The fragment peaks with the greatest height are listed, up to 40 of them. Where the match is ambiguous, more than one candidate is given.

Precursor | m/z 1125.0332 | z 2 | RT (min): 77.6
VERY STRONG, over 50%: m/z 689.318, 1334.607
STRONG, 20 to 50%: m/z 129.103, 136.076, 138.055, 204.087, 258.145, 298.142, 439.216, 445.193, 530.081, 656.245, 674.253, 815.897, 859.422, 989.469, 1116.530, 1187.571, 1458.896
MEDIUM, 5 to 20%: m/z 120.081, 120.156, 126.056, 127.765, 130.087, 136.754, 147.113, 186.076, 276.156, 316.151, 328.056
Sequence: ESVENDIKFAQEGISYYEK - near certain
PTMs: none; Elemental formula: C100H149N23O36; Bond coverage: 11 of 18; From protein: Merozoite surface protein 1 (MSP1, Q8I0U8); Species: Plasmodium falciparum
Annotation: 120.081 (F immonium), 129.103 (y(1)-H2O), 130.087 (y(1)-NH3), 136.076 (Y immonium), 147.113 (y(1)), 258.145 (y(2)-H2O), 276.156 (y(2)), 298.142 (b(3)-H2O), 316.151 (b(3)), 439.216 (y(3)), 445.193 (b(4)), 656.245 (b(6)-H2O), 674.253 (b(6)), 689.318 (y(5)), 815.897 (b(15)-NH3++), 859.422 (y(7)), 1116.530 (y(9)), 1187.571 (y(10)), 1334.607 (y(11))

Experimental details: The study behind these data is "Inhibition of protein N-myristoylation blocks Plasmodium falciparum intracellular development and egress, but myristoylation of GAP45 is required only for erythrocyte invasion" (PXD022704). The sample was taken from Plasmodium falciparum 3D7. Conditions of this sample: strain: 3D7; material: schizont-stage parasites (saponin-lysed infected erythrocytes); treatment: vehicle (DMSO); time: 11 hours labelling, 34 to 45 hours post-invasion; medium: RPMI 1640 with Albumax II; extract: YnMyr-labelled proteins, neutravidin enriched. Digestion: trypsin. Which instrument? Q Exactive.